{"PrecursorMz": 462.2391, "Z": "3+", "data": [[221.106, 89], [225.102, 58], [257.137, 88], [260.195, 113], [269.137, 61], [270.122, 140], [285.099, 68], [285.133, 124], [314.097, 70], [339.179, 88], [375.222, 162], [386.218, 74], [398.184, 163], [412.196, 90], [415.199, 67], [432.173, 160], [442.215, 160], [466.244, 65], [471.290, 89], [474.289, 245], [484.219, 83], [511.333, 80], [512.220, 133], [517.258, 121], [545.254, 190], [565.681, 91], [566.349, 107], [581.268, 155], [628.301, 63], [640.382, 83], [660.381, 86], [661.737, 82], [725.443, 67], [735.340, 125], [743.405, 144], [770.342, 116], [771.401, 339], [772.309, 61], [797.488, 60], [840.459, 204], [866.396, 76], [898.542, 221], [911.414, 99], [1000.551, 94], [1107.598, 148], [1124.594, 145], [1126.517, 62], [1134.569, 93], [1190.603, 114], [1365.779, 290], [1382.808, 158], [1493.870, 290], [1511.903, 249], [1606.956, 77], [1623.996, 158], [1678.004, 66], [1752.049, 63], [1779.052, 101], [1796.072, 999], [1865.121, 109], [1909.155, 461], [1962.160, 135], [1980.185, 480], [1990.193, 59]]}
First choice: IM[+15.9949]HFPT[-18.0106]WVDLK [good]
Modifications: oxidation on M2 and dehydration on T6; Chemical formula: C67H97N15O15S; Monoisotopic mass: 1383.7009 Da; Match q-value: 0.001; From protein: ATP-dependent RNA helicase DDX1 (Ddx1, Q91VR5); Residues: 422-432; Species: Mus musculus; Precursor neutral mass: 1383.695 Da
Fragment matches:
260.20: y2
375.22: y3
398.18: b3
474.29: y4
517.26: a4
545.25: b4
660.38: y5
743.41: y6
840.46: y7
911.41: b7
1124.59: y9

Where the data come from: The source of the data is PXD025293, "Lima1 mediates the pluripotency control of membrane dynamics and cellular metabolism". The sample is from Mus musculus. Recorded for this sample: treatment: proximity-dependent biotinylation of Lima1 interactors; extract: anti-biotin antibody enrichment of biotinylated peptides. Peptides were produced with trypsin as the protease. Mass spectrometer: timsTOF Pro. Note that fragments of known charge are reported as if singly charged.